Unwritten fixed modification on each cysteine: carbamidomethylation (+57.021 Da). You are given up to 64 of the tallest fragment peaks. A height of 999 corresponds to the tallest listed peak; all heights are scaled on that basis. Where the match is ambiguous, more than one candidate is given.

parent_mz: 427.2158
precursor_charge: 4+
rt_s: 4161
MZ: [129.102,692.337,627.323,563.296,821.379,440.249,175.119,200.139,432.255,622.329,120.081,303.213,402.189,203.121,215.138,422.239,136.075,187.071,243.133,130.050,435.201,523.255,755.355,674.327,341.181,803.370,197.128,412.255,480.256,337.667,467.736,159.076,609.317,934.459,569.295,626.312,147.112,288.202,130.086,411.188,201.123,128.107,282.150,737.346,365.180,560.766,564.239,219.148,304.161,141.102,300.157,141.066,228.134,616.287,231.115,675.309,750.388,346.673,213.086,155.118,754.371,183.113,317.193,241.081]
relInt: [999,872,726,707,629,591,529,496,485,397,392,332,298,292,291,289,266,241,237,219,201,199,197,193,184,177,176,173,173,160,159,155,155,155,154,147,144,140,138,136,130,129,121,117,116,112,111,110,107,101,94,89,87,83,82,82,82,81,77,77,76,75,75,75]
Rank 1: QTKVEGELEEMERK
Probability correct: 99%
PTMs: none
Formula: C70H120N20O27S
Monoisotopic mass: 1704.8352 Da
Organism: Mus musculus
Observed mass: 1704.834 Da
Fragment assignments: y1-H2O 129.102 | y5 692.337 | y4 563.296 | y6 821.379 | b4-NH3 440.249 | y3 432.255 | y2 303.213 | y6-H2O(2+) 402.189 | int(EL-CO) 215.138 | int(EG) 187.071 | int(EL) 243.133 | y8-H2O(2+) 523.255 | b7-NH3 755.355 | y5-H2O 674.327 | b3-NH3 341.181 | y6-H2O 803.370 | y5-H2O(2+) 337.667 | y7(2+) 467.736 | int(EG-CO) 159.076 | y7 934.459 | b5-NH3 569.295 | b6-NH3 626.312 | y1 147.112 | y1-NH3 130.086 | y4(2+) 282.150 | y9(2+) 560.766 | y10-H2O(2+) 616.287 | y5-NH3 675.309 | y5(2+) 346.673 | b2-NH3 213.086 | b7-H2O 754.371

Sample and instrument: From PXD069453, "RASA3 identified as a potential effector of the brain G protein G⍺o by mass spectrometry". The sample comes from Mus musculus. Conditions of this sample: material: whole brain lysate immunoprecipitate; treatment: anti-Gαo IP, GTPγS; dose: 100 µM nucleotide; extract: gel plug in-gel tryptic digest. Peptides were generated by digestion with trypsin. Spectrometer: Q Exactive Plus.